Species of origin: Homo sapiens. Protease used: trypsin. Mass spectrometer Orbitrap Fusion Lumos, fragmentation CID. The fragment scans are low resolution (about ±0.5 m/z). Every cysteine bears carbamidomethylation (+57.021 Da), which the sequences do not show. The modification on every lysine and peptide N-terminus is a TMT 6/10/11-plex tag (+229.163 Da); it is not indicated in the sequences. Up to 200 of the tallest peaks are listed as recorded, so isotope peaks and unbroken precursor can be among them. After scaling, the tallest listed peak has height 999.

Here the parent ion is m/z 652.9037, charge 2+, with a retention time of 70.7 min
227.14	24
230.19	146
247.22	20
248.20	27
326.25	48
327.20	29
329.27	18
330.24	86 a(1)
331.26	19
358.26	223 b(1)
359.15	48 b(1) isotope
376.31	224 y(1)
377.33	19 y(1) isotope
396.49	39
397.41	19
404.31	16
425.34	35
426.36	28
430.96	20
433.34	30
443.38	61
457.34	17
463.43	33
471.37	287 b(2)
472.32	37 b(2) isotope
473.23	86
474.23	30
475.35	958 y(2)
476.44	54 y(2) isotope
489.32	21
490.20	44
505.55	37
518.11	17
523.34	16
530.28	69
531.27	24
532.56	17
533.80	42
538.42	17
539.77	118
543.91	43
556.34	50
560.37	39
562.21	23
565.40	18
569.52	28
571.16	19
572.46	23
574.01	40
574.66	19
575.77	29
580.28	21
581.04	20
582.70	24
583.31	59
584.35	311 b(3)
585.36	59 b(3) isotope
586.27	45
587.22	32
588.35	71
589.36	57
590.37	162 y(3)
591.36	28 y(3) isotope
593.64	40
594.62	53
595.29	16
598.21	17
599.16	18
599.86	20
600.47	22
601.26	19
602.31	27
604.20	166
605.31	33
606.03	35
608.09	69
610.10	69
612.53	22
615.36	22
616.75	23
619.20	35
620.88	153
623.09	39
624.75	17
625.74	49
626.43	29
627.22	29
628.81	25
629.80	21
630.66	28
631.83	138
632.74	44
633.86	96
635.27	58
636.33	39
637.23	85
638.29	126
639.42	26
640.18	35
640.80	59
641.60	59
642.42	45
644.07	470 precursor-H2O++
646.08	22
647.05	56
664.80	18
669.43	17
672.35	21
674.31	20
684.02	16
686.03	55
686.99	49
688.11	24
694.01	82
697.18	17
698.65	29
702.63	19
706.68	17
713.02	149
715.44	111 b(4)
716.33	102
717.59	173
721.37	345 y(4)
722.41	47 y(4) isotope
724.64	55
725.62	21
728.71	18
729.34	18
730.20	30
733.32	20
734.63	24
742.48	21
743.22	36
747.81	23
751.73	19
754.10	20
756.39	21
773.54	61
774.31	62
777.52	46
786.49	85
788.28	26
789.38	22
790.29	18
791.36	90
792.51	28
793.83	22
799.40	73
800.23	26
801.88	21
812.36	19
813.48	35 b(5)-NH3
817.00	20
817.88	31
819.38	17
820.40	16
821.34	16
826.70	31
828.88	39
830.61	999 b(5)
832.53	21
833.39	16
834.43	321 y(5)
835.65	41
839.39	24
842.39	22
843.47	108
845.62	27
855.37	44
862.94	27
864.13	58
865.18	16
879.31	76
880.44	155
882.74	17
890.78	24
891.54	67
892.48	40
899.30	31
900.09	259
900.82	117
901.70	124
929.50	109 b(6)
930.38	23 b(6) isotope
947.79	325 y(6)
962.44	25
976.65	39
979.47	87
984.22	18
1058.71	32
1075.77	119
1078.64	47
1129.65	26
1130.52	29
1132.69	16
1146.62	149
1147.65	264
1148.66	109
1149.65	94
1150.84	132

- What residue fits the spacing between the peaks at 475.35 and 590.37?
  The spacing of 115.02 matches aspartate (D), whose residue mass is 115.03.

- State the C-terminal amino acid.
  K = lysine.

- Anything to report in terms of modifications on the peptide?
  No, nothing to report.

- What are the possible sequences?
  1) QLIMDVK - very strong